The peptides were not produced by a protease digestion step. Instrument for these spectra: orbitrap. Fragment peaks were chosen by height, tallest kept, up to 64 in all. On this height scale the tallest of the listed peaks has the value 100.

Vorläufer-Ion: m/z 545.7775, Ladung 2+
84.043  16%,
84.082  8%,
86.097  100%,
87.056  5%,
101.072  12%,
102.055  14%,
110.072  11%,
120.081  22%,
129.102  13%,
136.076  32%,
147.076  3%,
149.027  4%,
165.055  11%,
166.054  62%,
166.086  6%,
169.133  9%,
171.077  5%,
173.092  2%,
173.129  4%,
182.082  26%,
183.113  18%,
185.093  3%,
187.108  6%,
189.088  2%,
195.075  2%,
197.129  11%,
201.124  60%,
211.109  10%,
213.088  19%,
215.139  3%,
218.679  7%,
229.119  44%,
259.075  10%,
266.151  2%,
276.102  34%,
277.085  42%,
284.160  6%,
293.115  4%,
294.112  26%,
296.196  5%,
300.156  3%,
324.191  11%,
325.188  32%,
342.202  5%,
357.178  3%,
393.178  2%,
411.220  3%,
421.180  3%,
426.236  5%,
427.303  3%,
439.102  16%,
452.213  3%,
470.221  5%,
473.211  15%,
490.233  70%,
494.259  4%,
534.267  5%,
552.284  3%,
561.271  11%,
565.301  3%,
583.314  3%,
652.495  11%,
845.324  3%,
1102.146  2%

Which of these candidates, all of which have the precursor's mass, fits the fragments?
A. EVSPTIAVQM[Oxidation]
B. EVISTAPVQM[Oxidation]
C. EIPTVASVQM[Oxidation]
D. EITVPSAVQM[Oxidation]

Choose B, EVISTAPVQM[Oxidation]. For the b and y ions, the match counts are 4 for A, 7 for B, 3 for C and 3 for D.

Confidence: firm
What each peak is: 166.054 (y1), 294.112 (y2), 393.178 (y3), 490.233 (y4), 561.271 (y5), 229.119 (b2), 342.202 (b3), 276.102 (y2-H2O), 277.085 (y2-NH3), 426.236 (y4-CH4SO), 473.211 (y4-NH3), 211.109 (b2-H2O), 324.191 (b3-H2O), 411.220 (b4-H2O), 583.314 (b6-H2O), 102.055 (a1), 201.124 (a2), 169.133 (internal PV-CO), 171.077 (internal ST-H2O), 173.092 (internal TA), 189.088 (internal ST), 197.129 (internal PV), 325.188 (internal PVQ), 357.178 (internal STAP), 84.043 (imm(E-H2O)), 86.097 (imm(L/I)), 101.072 (imm(Q))